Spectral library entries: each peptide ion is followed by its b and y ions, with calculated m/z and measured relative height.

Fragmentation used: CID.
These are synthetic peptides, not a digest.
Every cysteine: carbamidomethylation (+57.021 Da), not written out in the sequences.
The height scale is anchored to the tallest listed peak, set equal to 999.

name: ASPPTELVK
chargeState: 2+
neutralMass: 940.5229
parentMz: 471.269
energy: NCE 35
mz: [392.2342, 783.4611, 686.4083, 159.0764, 435.7502, 795.4247, 256.1292, 589.3555, 359.2653, 147.1128, 454.2296, 696.3563, 583.2722, 353.1819, 246.1812, 343.7078, 488.3079, 870.4931]
intensity: [999, 71, 16, 11, 7, 5, 1, 1, 1, 1, 1, 1, 1, 1, 1, 1, 1, 1]
assignment: ["y7++", "y7", "y6", "b2", "y8++", "b8", "b3", "y5", "y3", "y1", "b5", "b7", "b6", "b4", "y2", "y6++", "y4", "y8"]

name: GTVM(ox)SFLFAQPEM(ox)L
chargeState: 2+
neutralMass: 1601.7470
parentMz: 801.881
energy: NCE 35
mz: [1098.5288, 505.2327, 851.3968, 633.2913, 752.3647, 970.4703, 704.3284, 899.4332, 964.4808, 639.2807, 1198.5813, 279.1373, 1324.6241, 1111.5492, 1345.6167, 408.1799, 405.1802, 492.2122, 1195.5817, 1471.6595, 258.1448]
intensity: [999, 908, 706, 437, 433, 415, 346, 285, 240, 110, 68, 41, 31, 28, 23, 20, 19, 15, 9, 5, 1]
assignment: ["b10", "y4", "y7", "y5", "b7", "b9", "y6", "b8", "y8", "b6", "y10", "y2", "b12", "y9", "y11", "y3", "b4", "b5", "b11", "b13", "b3"]

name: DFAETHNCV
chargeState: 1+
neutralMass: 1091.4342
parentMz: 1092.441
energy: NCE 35
mz: [815.3318, 975.3625, 977.4146, 630.2664, 701.2889, 529.2188, 830.3461, 759.3090, 392.1598, 564.2300, 463.1823, 334.1397]
intensity: [999, 977, 686, 549, 502, 459, 297, 214, 52, 39, 15, 4]
assignment: ["b7", "b8", "y8", "y5", "b6", "y4", "y7", "y6", "y3", "b5", "b4", "b3"]

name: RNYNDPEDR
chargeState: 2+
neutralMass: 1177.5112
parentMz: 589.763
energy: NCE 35
mz: [516.2413, 663.2845, 511.7123, 548.2576, 1004.4068, 290.1459, 889.3799, 502.7070, 1022.4174, 760.3373, 373.1592, 445.1936, 332.1459, 175.1190, 419.1885, 316.1377, 380.6723, 274.6324]
intensity: [999, 898, 236, 154, 129, 107, 91, 64, 56, 49, 47, 31, 21, 19, 18, 14, 10, 7]
assignment: ["y4", "b5", "y8++", "b4", "b8", "y2", "b7", "b8++", "y8", "b6", "y6++", "b7++", "b5++", "y1", "y3", "y5++", "b6++", "b4++"]

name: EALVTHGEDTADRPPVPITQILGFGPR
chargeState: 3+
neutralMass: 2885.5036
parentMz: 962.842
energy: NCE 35
mz: [1118.5897, 968.0442, 1090.0790, 1198.6942, 1287.1771, 746.4377, 746.8550, 844.9156, 917.5203, 882.0018, 1492.7026, 1239.5488, 1491.8682, 952.4371, 837.4101, 651.3461, 698.3286, 1121.0791, 988.5574, 646.3671, 1177.6212, 1343.7192, 708.3675, 314.1711, 887.5098, 1395.6499, 533.2831, 1101.6415, 599.8508, 759.4512, 1279.6661, 1124.5219, 413.2395, 1394.8154, 514.2871, 1064.5371, 444.2585, 1053.4847, 949.9839, 1647.9694, 795.3813, 1000.5078, 476.2616, 329.1932, 1688.8239, 1297.7627, 1206.1318, 893.4420, 1356.7032, 1308.1769, 494.7823, 419.2087, 380.2292, 1762.9962, 1589.7554, 2000.0083, 551.3244, 1785.8766, 272.1717, 1935.0811, 527.2460, 326.1767, 354.6874, 1898.9607, 267.1452]
intensity: [999, 252, 172, 162, 102, 99, 99, 91, 89, 82, 79, 76, 75, 73, 53, 40, 37, 36, 35, 25, 21, 20, 20, 20, 20, 20, 19, 19, 17, 16, 15, 12, 11, 11, 10, 10, 9, 9, 8, 8, 7, 7, 7, 5, 5, 5, 5, 4, 3, 3, 2, 2, 1, 1, 1, 1, 1, 1, 1, 1, 1, 1, 1, 1, 1]
assignment: ["y21++", "y18++", "y20++", "y11", "y24++", "y14++", "b14++", "b16++", "y17++", "y16++", "b14", "b12", "y14", "b9", "b8", "b6", "b13++", "b21++", "y9", "y6", "b22++", "y25++", "b7", "b3", "y8", "b13", "y5", "y10", "y11++", "y7", "b24++", "b11", "b4", "y13", "b5", "b20++", "y8++", "b10", "b18++", "y15", "b15++", "b19++", "y4", "y3", "b16", "y12", "b23++", "b17++", "b26++", "b25++", "y9++", "b8++", "y7++", "y16", "b15", "b19", "y10++", "b17", "y2", "y18", "b10++", "b6++", "b7++", "b18", "y5++"]

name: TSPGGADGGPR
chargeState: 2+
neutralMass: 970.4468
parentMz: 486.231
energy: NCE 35
mz: [392.1908, 783.3744, 471.2198, 386.2146, 629.3002, 189.0870, 572.2787, 435.7068, 686.3217, 400.1827, 343.1612, 586.2467, 329.1932, 175.1190, 272.1717, 643.2682, 797.3424, 501.2416, 286.1397, 315.1537, 251.1244]
intensity: [999, 76, 30, 21, 21, 18, 16, 13, 12, 10, 8, 8, 8, 8, 7, 5, 4, 3, 3, 3, 1]
assignment: ["y9++", "y9", "b6", "y4", "y7", "b2", "y6", "y10++", "y8", "b5", "b4", "b7", "y3", "y1", "y2", "b8", "b10", "y5", "b3", "y7++", "y5++"]

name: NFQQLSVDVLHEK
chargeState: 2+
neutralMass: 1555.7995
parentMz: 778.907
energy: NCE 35
mz: [926.4942, 1039.5782, 740.3937, 1167.6368, 625.3668, 839.4622, 631.3198, 526.2984, 413.2143, 721.8856, 390.1772, 518.2358, 1281.6586, 1295.6954, 648.3513, 718.3519, 932.4472, 1410.7012, 1144.5997, 276.1554, 1031.5156, 817.4203, 262.1186, 520.2928, 584.3220, 705.8542, 463.7507, 1442.7638, 420.2347]
intensity: [999, 538, 374, 332, 239, 234, 231, 171, 138, 132, 121, 114, 107, 95, 94, 90, 57, 50, 49, 44, 38, 31, 26, 16, 8, 8, 5, 1, 1]
assignment: ["y8", "y9", "y6", "y10", "y5", "y7", "b5", "y4", "y3", "y12++", "b3", "b4", "b11", "y11", "y11++", "b6", "b8", "b12", "b10", "y2", "b9", "b7", "b2", "y9++", "y10++", "b12++", "y8++", "y12", "y7++"]